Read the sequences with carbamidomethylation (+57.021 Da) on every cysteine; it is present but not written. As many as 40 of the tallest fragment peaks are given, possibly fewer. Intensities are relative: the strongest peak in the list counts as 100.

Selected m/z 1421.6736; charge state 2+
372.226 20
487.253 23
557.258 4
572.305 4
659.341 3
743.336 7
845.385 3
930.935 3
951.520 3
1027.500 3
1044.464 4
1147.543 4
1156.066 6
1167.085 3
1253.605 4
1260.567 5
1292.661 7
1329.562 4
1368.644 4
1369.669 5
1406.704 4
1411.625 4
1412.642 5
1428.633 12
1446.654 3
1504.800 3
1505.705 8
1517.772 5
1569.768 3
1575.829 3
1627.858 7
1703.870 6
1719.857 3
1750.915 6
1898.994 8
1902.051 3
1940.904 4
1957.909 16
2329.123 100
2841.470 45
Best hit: AMGDAGMTMTQTAAVIGTAQYLSPEQAK
Match probability: 0.60
Observed mass: 2841.333 Da
Peaks accounted for:
372.226 20 ?
487.253 23 ?
557.258 4 ?
572.305 4 y(5)
659.341 3 y(6)
743.336 7 ?
845.385 3 ?
930.935 3 ?
951.520 3 ?
1027.500 3 ?
1044.464 4 ?
1147.543 4 ?
1156.066 6 ?
1167.085 3 ?
1253.605 4 ?
1260.567 5 ?
1292.661 7 y(12)
1329.562 4 ?
1368.644 4 ?
1369.669 5 ?
1406.704 4 ?
1411.625 4 ?
1412.642 5 prec-H2O++
1428.633 12 ?
1446.654 3 ?
1504.800 3 y(14)
1505.705 8 ?
1517.772 5 ?
1569.768 3 ?
1575.829 3 y(15)
1627.858 7 ?
1703.870 6 ?
1719.857 3 ?
1750.915 6 ?
1898.994 8 ?
1902.051 3 ?
1940.904 4 ?
1957.909 16 ?
2329.123 100 ?
2841.470 45 ?

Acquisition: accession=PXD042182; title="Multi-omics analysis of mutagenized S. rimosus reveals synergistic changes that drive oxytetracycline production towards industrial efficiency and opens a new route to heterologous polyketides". Taxon: Streptomyces rimosus subsp. rimosus. Experimental condition: material: cells. Protein digestion was performed with trypsin. Data acquired on Q Exactive HF. These are deconvoluted peaks, so an ion of higher charge, the precursor included, can appear at its 1+ m/z.